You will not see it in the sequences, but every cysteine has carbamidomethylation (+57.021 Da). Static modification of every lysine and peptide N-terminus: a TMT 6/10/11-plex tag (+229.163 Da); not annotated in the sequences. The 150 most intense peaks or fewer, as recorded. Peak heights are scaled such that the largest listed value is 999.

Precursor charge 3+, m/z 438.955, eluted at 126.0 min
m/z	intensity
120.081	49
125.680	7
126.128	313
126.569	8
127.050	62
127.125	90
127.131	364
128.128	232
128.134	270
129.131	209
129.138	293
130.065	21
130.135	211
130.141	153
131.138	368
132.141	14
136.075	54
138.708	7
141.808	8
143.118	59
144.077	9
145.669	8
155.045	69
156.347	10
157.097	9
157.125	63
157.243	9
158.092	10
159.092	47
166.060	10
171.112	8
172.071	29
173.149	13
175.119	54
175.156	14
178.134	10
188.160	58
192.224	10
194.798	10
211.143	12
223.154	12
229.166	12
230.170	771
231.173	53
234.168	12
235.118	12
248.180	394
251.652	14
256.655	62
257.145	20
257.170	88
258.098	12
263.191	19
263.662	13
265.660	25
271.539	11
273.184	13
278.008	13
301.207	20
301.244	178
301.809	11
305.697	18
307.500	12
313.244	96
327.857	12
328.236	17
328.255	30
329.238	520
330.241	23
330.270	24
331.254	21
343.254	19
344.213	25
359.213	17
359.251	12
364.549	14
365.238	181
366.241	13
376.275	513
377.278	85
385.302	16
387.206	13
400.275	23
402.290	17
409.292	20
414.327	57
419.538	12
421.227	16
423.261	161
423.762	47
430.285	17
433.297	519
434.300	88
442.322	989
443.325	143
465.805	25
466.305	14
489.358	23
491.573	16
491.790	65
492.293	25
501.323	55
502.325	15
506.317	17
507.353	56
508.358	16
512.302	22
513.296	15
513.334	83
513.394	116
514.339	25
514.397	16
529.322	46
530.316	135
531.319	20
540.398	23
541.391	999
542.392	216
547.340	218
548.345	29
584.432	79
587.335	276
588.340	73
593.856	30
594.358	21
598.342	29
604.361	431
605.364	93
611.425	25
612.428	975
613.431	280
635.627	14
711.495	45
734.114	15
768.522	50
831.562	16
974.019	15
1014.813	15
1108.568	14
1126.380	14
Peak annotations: reporter ion 126.128, reporter ion 127.125, reporter ion 127.131, reporter ion 128.128, reporter ion 128.134, reporter ion 129.131, reporter ion 129.138, reporter ion 130.135, reporter ion 130.141, reporter ion 131.138, reporter ion isotope 132.141, internal-VA-CO 143.118, internal-GN-CO 144.077, internal-VG 157.097, internal-VA 171.112, internal-GN 172.071, whole tag 230.170, whole tag isotope 231.173, y3-NH3++ 265.660, a1 301.244, b1 329.238, b1 isotope 330.241, y1-NH3 359.251, y1 376.275, y1 isotope 377.278, a2 414.327, y2 433.297, y2 isotope 434.300, b2 442.322, b2 isotope 443.325, a3 513.394, a3 isotope 514.397, y3-NH3 530.316, y3-NH3 isotope 531.319, b3 541.391, b3 isotope 542.392, y3 547.340, y3 isotope 548.345, a4 584.432, y4-NH3 587.335, y4-NH3 isotope 588.340, y4 604.361, y4 isotope 605.364, b4 612.428, b4 isotope 613.431, b5 711.495, b6 768.522
Suggested sequence: VLVAVGNGK, secure
Modifications: only the fixed ones
Share of listed intensity explained: 78%
Backbone bonds with an ion: 8 of 8
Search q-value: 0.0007
Protein match: Small ribosomal subunit protein uS5m (MRPS5, P82675)
Location: 243-251
Taxon: Homo sapiens
Order not shown by the fragments: none

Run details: The origin of the sample is Homo sapiens. The sample: material: lung tissue; clinical group: never-smoker lung adenocarcinoma without EGFR or ALK alteration; extract: tryptic peptides, high-pH reversed-phase fraction, global proteome; fraction: 3. The proteins were cleaved with trypsin. MS2 spectra: HCD, acquired on Q Exactive.